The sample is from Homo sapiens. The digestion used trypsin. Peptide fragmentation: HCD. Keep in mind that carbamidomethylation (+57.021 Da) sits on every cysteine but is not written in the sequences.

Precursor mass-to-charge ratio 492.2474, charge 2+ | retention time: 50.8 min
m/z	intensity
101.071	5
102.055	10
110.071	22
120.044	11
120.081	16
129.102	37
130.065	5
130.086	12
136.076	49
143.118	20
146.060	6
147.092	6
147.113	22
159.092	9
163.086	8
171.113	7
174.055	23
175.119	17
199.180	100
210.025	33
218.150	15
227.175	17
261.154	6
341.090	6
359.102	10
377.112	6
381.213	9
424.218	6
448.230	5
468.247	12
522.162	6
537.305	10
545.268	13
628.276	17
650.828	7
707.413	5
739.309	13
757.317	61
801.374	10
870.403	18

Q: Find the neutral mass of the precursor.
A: Taking the proton mass 1.00728 off the m/z and then multiplying by 2 gives 982.480 Da.

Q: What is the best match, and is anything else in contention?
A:
1. LIECSYAK	99%

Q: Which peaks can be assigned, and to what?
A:
* 102.06 = Imm-E
* 129.10 = y1-H2O
* 130.09 = y1-NH3
* 136.08 = Imm-Y
* 147.11 = y1
* 199.18 = a2
* 218.15 = y2
* 227.18 = b2
* 359.10 = int. ECS-H2O
* 377.11 = int. ECS
* 381.21 = y3
* 468.25 = y4
* 628.28 = y5
* 739.31 = y6-H2O
* 757.32 = y6
* 870.40 = y7

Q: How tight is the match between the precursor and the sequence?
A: The mass error is +0.9 ppm, as the calculated m/z is 492.2470.

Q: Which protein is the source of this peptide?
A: Polypeptide N-acetylgalactosaminyltransferase 18 (GALNT18, Q6P9A2), residues 540 to 547.

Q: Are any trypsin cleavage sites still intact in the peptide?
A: No missed sites.